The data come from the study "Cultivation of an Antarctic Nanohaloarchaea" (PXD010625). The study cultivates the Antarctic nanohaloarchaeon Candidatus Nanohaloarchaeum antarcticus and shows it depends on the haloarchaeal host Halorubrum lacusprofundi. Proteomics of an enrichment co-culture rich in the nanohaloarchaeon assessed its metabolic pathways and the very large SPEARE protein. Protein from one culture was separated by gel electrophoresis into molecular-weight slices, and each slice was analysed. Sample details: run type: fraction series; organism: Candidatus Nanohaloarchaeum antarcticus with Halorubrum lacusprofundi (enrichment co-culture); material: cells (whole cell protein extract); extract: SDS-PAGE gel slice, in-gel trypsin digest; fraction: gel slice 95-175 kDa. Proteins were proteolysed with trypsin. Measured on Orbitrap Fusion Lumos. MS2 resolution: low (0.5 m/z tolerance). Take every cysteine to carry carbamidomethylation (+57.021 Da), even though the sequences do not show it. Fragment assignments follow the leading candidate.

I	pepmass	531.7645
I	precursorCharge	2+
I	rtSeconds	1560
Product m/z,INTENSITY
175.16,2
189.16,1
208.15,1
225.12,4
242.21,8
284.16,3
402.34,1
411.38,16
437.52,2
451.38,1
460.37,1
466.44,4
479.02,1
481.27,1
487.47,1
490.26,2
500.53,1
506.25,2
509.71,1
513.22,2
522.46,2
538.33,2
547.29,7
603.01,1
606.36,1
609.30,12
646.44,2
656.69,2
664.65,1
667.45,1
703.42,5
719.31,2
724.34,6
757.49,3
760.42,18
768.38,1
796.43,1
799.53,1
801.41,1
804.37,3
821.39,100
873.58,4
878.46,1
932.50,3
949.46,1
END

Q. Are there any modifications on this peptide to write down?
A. No reportable modification.

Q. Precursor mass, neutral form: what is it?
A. (m/z − 1.00728) × 2 = 1061.514 Da.

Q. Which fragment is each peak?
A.
538.33 y(4)
609.30 y(5) +A
724.34 y(6) +D
821.39 y(7) +P
411.38 y(7)^2+
242.21 b(2) +IQ
804.37 y(7)-17
932.50 y(8)-17
466.44 y(8)-18^2+
225.12 b(2)-17

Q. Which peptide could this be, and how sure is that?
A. IQPDASFER
Est. probability: 0.99
Other candidates: none found

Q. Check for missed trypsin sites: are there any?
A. Missed cleavages: none.